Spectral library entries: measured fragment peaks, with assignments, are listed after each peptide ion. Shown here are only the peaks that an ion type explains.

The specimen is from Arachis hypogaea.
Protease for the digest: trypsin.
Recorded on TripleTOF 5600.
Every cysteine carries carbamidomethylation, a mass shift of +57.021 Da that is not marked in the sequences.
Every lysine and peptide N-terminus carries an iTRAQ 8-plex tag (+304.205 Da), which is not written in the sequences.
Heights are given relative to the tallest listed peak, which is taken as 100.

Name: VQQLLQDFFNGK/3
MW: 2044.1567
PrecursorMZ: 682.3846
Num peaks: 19
101.07 10 imm(Q)
305.21 30 whole tag
376.29 14 a1
391.16 7 QDF internal
404.28 100 b1
451.31 29 y1
508.34 28 y2
532.34 11 b2
605.34 13 y3-NH3
622.37 45 y3
632.40 13 a3
660.40 18 b3
745.48 8 a4
769.45 19 y4
773.48 15 b4
886.57 22 b5
916.53 8 y5
1014.64 11 b6
1129.65 26 b7
Chance of being right: 0.99

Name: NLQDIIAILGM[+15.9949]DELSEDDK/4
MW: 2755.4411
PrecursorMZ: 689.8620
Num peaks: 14
305.21 18 whole tag
419.25 40 b1
433.17 14 LGM[+15.9949]D internal
451.31 76 y1
532.34 25 b2
548.33 12 y2-H2O
566.34 26 y2
660.40 17 b3
681.38 15 y3
775.42 100 b4
1001.60 22 b6
1010.52 13 y6
1072.63 30 b7
1185.69 11 b8
Chance of being right: 0.99

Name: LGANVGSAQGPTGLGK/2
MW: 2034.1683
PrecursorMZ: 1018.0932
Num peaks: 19
418.29 100 b1
508.34 97 y2
518.35 33 a3
546.34 50 b3
678.45 43 y4
731.47 49 a5
759.48 97 b5
876.54 31 y6
903.53 36 b7
933.58 83 y7
1009.10 44 precursor-H2O++
1061.64 34 y8
1102.62 58 b9
1132.67 31 y9
1159.62 42 b10
1219.69 36 y10
1276.73 36 y11
1357.73 33 b12
1489.82 38 y13
Chance of being right: 0.99

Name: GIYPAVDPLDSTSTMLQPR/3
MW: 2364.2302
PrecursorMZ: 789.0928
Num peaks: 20
136.07 65 imm(Y)
158.09 31 y1-NH3
175.12 53 y1
272.17 88 y2
305.21 50 whole tag
383.21 28 y3-NH3
447.32 34 a2
475.32 49 b2
496.29 34 y4-NH3
513.31 100 y4
638.38 65 b3
745.41 32 y6
783.40 32 precursor-NH3+++
806.47 60 b5
832.44 46 y7
933.48 34 y8
1020.51 59 y9
1020.58 37 b7
1117.54 46 y10-H2O
1135.55 62 y10
Chance of being right: 0.99